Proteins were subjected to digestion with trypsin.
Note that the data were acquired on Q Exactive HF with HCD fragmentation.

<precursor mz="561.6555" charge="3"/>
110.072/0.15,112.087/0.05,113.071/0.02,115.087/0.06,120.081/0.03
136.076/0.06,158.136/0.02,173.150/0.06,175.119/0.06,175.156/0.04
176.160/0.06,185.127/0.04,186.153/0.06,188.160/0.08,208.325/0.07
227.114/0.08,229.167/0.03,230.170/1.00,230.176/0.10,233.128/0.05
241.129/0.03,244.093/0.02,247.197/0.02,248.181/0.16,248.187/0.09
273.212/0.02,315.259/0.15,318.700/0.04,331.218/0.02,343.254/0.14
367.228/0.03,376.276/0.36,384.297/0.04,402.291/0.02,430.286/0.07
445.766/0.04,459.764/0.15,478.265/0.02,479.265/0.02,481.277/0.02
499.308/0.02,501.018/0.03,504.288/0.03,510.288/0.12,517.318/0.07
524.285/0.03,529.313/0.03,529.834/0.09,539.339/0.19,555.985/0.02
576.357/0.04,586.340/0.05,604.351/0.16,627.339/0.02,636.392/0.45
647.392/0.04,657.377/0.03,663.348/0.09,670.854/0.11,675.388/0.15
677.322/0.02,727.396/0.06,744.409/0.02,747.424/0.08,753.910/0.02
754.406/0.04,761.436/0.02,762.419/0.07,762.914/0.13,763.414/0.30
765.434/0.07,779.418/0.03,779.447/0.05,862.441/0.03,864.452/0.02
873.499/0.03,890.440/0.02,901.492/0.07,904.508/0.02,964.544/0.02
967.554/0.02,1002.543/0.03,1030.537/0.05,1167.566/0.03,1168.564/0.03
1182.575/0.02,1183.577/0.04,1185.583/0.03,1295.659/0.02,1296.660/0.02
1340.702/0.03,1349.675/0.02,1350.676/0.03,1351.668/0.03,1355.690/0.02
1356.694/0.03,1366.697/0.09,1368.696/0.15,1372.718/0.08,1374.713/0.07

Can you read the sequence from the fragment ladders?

Neutral mass 1681.945 Da (precursor m/z 561.6555, 3+).

y-ion series, C-terminus onward, starting at 19.018 (water plus a proton):
y1 376.276: +357.258 = K(+229.16)
y2 539.339: +163.063 = Y
y3 636.392: +97.053 = P
y4 765.434: +129.042 = E
y ion 1340.702: +575.268 = an unread stretch
The whole peptide (MH+) lies 342.25 above the last y ion, matching L/I with the terminal +229.16

Reading from the N-terminal end, the b series starts at a proton (1.007):
b1 343.254: +342.247 = L/I with the terminal +229.16
b2 430.286: +87.032 = S
b3 517.318: +87.032 = S
b4 604.351: +87.033 = S
b5 675.388: +71.037 = A
b6 762.419: +87.031 = S

Joining the ladders at b 762.419 and y 765.434: 156.11 = R

The match is [+229.1629]-LSSSASREPYK[+229.1629] (calculated mass 1681.940 Da). The steps do not tell L from I, so the letters chosen there are not shown by the ladders.

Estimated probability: 99%
Assignments: imm R-NH3 (112.087) | imm Y (136.076) | whole tag (230.170) | a1 (315.259) | y3(2+) (318.700) | b1 (343.254) | y1 (376.276) | a2 (402.291) | b2 (430.286) | b7(2+) (459.764) | b3-H2O (499.308) | b3 (517.318) | b8(2+) (524.285) | y2 (539.339) | a4 (576.357) | b4-H2O (586.340) | b4 (604.351) | y9(2+) (627.339) | y3 (636.392) | a5 (647.392) | b5-H2O (657.377) | y10(2+) (670.854) | b5 (675.388) | b6-H2O (744.409) | y4-H2O (747.424) | b6 (762.419) | y4 (765.434) | b7-NH3 (901.492) | y5-NH3 (904.508) | b8-NH3 (1030.537) | y10 (1340.702)